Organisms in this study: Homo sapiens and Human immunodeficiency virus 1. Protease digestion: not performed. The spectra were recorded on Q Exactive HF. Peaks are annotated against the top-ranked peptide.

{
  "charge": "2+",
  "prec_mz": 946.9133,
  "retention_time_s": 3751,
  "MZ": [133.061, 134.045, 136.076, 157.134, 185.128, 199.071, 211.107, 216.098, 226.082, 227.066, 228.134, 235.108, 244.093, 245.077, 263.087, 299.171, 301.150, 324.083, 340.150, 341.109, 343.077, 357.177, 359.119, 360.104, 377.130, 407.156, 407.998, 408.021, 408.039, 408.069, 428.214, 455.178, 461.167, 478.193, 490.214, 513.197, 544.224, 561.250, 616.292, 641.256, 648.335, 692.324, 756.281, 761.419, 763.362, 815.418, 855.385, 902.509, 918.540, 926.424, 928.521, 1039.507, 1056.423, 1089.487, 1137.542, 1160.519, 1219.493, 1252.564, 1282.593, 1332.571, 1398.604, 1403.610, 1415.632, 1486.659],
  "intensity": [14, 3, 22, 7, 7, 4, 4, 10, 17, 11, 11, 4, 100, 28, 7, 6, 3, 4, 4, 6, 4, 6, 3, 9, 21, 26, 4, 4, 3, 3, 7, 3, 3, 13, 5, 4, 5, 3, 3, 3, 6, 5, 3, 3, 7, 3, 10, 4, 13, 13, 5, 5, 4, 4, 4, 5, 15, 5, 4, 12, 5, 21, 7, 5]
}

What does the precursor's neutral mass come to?
1891.812 Da, from (m/z − 1.00728) × 2.

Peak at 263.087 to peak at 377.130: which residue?
Difference 114.043, in line with asparagine (N) (residue mass 114.043).

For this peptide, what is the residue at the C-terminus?
Residue: aspartate (D).

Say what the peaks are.
y1 at 134.045, Imm-Y at 136.076, IA-28 internal at 157.134, IA internal at 185.128, a2 at 216.098, b2-18 at 226.082, b2-17 at 227.066, LN internal at 228.134, YA internal at 235.108, b2 at 244.093, y2-18 at 245.077, y2 at 263.087, ALN internal at 299.171, DGK internal at 301.150, LNE internal at 357.177, y3-18 at 359.119, y3-17 at 360.104, y3 at 377.130, b3 at 407.156, ALNE internal at 428.214, b4-17 at 461.167, b4 at 478.193, y4 at 490.214, YAYD internal at 513.197, y5-17 at 544.224, y5 at 561.250, b5 at 641.256, b6 at 756.281, b9 at 1056.423, y10 at 1137.542, b10 at 1219.493, y11 at 1252.564, b11 at 1332.571, y12-17 at 1398.604, b12 at 1403.610, y12 at 1415.632, y13 at 1486.659

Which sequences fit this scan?
  DQYAYDGKDYIALNED (prob. 0.99)

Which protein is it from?
HLA class I histocompatibility antigen, B alpha chain (HLA-B, P01889, Homo sapiens), residues 138 to 153.

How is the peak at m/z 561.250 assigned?
What appears at m/z 561.250 is y5, namely the last 5 residues (ALNED), charge 1+.

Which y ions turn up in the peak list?
y1, y2, y3, y4, y5, y10, y11, y12 and y13.